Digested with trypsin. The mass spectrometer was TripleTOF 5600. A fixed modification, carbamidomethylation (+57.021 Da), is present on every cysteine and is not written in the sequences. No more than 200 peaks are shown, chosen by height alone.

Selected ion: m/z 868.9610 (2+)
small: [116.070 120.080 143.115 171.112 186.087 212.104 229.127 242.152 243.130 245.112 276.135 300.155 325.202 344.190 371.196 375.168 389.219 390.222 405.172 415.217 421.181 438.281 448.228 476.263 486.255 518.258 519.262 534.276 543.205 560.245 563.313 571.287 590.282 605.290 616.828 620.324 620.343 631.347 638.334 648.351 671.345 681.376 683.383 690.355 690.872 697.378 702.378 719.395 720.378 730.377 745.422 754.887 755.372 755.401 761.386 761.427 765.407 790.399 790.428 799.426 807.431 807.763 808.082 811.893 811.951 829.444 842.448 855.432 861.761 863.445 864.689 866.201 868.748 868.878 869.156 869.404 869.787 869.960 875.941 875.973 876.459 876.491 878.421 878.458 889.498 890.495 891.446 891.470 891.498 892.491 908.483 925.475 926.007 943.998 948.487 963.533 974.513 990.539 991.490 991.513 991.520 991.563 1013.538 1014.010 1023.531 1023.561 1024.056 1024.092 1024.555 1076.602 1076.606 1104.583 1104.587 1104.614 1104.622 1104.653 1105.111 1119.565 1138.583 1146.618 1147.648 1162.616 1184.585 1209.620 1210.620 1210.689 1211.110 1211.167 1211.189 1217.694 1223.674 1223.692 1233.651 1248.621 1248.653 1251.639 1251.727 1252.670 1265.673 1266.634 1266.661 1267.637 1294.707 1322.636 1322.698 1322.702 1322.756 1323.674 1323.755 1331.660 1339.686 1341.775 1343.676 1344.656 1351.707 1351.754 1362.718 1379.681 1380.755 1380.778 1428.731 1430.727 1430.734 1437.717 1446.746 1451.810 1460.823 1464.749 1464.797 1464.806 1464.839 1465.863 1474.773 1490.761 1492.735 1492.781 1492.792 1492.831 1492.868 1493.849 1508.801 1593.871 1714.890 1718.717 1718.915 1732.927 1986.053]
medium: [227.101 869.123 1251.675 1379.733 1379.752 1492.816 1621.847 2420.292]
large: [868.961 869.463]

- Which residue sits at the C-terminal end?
  It is proline (P).

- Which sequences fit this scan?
  IPARPPETELFAGIEP (very high)

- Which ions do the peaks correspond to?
  116.070: y1 +P; 245.112: y2 +E; 415.217: y4 +GI; 486.255: y5 +A; 438.281: b4; 761.427: b7 +PPE; 991.520: b9 +TE; 1104.614: b10 +L; 1251.675: b11 +F; 1322.702: b12 +A; 1379.733: b13 +G; 690.355: b13(2+); 1492.816: b14 +I; 1621.847: b15 +E; 227.101: y2-18; 1184.585: y11-18; 1437.717: y13-18; 754.887: y14-18(2+); 755.372: y14-17(2+); 1233.651: b11-18; 1362.718: b13-17; 1474.773: b14-18; 963.533: a9; 1076.606: a10; 1223.674: a11; 1294.707: a12; 1464.806: a14; 1593.871: a15; 868.961: precursor(2+); 242.152: internal AGI; 276.135: internal FAG; 300.155: internal GIE; 325.202: internal PAR; 371.196: internal AGIE; 389.219: internal LFAG; 648.351: internal PARPPE; 120.080: imm F; 755.401: y14-18(2+) isotope; 1252.670: b11 isotope; 1380.755: b13 isotope

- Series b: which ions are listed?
  b4, b7, b9, b10, b11, b12, b13, b14 and b15.

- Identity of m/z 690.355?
  m/z 690.355 corresponds to b13(2+), i.e. the first 13 residues (IPARPPETELFAG), charge 2+.